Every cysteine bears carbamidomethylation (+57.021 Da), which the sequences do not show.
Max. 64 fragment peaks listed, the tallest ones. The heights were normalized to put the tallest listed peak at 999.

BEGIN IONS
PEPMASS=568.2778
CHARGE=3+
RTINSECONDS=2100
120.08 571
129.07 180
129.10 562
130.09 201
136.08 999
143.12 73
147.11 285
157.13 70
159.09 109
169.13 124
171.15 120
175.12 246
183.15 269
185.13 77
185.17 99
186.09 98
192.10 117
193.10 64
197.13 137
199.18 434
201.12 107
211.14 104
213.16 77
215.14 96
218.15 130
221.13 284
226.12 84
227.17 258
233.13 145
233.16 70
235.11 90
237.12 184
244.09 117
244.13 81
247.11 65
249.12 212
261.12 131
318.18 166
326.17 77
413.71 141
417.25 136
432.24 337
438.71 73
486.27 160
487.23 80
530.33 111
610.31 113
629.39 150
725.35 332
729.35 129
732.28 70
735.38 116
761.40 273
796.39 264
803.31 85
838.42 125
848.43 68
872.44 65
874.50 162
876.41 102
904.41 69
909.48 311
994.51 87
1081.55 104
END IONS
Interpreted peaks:
120.08,immonium F
129.07,b2
129.10,y1-H2O
130.09,y1-NH3
136.08,immonium Y
147.11,y1
226.12,internal SGV-H2O
244.13,internal SGV
610.31,y4
725.35,y5
838.42,y6
994.51,y8
1081.55,y9
Peptide: AGQTTYSGVIDCFRK
Match confidence: 0.99
PTMs: only the fixed ones
Error: -1.7 ppm
Intensity explained: 34%
Measured neutral mass: 1701.812 Da

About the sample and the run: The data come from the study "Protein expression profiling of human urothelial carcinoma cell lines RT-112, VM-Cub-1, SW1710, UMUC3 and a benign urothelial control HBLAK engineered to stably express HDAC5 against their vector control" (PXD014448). Sample source (organism): Homo sapiens. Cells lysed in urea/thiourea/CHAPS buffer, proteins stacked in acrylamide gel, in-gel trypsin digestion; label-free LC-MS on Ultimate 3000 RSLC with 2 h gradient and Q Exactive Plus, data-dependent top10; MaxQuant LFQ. Sample conditions: strain: HBLAK; material: cultured cells; genotype: empty vector control; health: benign urothelial; medium: CnT-Prime epithelial culture medium. For digestion, trypsin was used. Fragmentation: HCD.